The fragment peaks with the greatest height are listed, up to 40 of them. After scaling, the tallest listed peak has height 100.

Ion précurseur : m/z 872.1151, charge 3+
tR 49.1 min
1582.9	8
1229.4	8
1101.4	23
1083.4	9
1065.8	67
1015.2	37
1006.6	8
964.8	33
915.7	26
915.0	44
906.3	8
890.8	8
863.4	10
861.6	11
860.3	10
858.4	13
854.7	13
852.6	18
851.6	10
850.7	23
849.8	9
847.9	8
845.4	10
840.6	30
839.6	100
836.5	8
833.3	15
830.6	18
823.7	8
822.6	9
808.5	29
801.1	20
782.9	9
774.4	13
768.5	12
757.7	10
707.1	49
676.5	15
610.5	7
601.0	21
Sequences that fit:
1. IGGDAATTVNNSTPDFGFGGQK(tmtpro)R (0.90)
Formula: C106[13C]7H177N31[15N]2O38 | Theoretical neutral mass: 2613.3108 Da | Precursor error: +4.8 ppm | Intensity explained: 44% | Bond coverage: 8 of 22 | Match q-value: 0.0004 | Protein match: Far upstream element-binding protein 2 (KHSRP, Q92945) | Protein positions: 88-110 | Taxon: Homo sapiens | Neutral mass: 2613.323 Da
Explained peaks: y8^2 = 601.0, y10^2 = 707.1, y11^2 = 757.7, y13^2 = 858.4, y14^2 = 915.0, y14^3 = 610.5, y15^2 = 964.8, y16^2 = 1015.2, y17^2 = 1065.8, y4-18 = 774.4, b9-18 = 768.5, y12^2 or b17-18^2 = 801.1, b12 or y18^2 = 1101.4

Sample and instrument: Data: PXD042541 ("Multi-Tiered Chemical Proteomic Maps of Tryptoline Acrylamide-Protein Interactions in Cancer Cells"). Origin (species): Homo sapiens. The study maps protein targets of stereochemically defined, alkyne-tagged tryptoline acrylamide electrophiles (stereoprobes) in human cancer cells. It combines protein-directed and cysteine-directed activity-based protein profiling of compound-treated cells. Each run appears to combine several compound treatments in one multiplexed sample. Conditions of this sample: strain: Ramos; material: cells. The peptides result from digestion with trypsin. Frag. method: CID. Low-resolution MS/MS; allow 0.5 m/z on fragment masses.